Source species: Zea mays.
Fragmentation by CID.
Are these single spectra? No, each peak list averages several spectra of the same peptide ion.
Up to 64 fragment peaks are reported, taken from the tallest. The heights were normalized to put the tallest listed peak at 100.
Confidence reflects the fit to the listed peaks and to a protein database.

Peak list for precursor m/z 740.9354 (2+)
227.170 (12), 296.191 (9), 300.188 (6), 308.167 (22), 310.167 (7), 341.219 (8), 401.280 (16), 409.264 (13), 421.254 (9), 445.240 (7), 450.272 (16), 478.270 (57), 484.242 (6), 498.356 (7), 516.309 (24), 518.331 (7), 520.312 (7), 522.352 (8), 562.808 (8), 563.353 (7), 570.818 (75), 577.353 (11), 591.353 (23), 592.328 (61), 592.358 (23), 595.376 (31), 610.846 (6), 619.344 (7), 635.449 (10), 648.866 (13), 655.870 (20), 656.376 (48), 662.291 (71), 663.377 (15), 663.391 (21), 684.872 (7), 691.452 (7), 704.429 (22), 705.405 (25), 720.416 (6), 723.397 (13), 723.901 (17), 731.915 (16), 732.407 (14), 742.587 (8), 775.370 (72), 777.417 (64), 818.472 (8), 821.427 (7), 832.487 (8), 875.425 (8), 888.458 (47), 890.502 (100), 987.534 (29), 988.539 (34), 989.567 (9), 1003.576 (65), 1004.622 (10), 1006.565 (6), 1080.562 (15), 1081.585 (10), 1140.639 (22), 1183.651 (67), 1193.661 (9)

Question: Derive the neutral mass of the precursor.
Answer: It comes to 1479.856 Da, via (m/z − 1.00728) × 2.

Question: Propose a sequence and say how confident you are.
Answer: AVGLHLINFDLIR (very strong)

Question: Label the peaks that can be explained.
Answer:
* 227.170 = internal-LI
* 308.167 = internal-GLH
* 341.219 = b4
* 401.280 = y3
* 421.254 = internal-GLHL
* 450.272 = a5
* 478.270 = b5
* 516.309 = y4
* 563.353 = a6
* 570.818 = y9^2
* 591.353 = b6
* 655.870 = y11^2
* 663.377 = y5
* 704.429 = b7
* 705.405 = y12^2
* 731.915 = precursor-H2O^2
* 732.407 = precursor-NH3^2
* 777.417 = y6
* 818.472 = b8
* 890.502 = y7
* 1003.576 = y8
* 1080.562 = b10
* 1140.639 = y9
* 1193.661 = b11

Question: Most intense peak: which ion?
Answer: m/z 890.502 is identified as y7, representing the last 7 residues (INFDLIR), charge 1+.

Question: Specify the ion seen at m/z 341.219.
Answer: The ion observed at m/z 341.219 is b4. It represents the first 4 residues (AVGL), charge 1+.